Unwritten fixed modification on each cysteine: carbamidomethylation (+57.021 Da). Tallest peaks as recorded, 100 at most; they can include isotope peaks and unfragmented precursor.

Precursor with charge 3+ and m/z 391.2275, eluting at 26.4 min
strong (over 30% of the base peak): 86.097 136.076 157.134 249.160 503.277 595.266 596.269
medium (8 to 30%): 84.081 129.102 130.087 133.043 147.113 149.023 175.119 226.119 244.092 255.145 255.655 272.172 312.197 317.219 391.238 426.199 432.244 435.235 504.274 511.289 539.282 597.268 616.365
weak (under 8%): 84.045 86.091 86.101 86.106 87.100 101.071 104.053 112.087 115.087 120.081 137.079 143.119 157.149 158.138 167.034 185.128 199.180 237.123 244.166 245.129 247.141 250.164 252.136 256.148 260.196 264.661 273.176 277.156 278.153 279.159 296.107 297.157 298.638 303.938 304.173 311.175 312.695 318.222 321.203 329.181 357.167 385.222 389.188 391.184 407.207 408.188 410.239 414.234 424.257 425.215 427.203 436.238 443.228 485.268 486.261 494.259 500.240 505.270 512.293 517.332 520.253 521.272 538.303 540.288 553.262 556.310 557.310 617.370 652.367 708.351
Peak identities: 147.11 is y1, 260.20 is y2, 317.22 is y3, 432.24 is y4, 503.28 is y5, 616.37 is y6, 443.23 is b4, 556.31 is b5, 129.10 is y1-18, 130.09 is y1-17, 414.23 is y4-18, 485.27 is y5-18, 486.26 is y5-17, 297.16 is b3-17, 425.22 is b4-18, 426.20 is b4-17, 538.30 is b5-18, 539.28 is b5-17, 652.37 is b6-17, 101.07 is a1, 385.22 is prec-18(3+), 244.09 is ADG internal, 84.05 is imm. E-18, 84.08 is imm. K-17, 86.10 is imm. L/I, 87.10 is imm. L/I+i, 318.22 is y3+i, 427.20 is b4-17+i, 540.29 is b5-17+i, 557.31 is b5+i, 617.37 is y6+i
Best candidate: QGKEIIADGLK - 0.99
PTMs: none; Formula: C51H90N14O17; Intensity explained: 42%; Bond coverage: 7 of 10; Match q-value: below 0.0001; Organism: Mus musculus; Measured neutral mass: 1170.661 Da

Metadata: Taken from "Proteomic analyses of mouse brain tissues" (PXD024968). The sample under study is from Mus musculus. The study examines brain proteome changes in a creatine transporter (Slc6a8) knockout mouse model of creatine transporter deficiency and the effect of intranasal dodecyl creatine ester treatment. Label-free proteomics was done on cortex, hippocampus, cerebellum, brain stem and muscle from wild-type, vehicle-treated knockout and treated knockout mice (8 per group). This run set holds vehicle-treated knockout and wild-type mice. Proteins were digested with trypsin. Acquired on Q Exactive HF with HCD.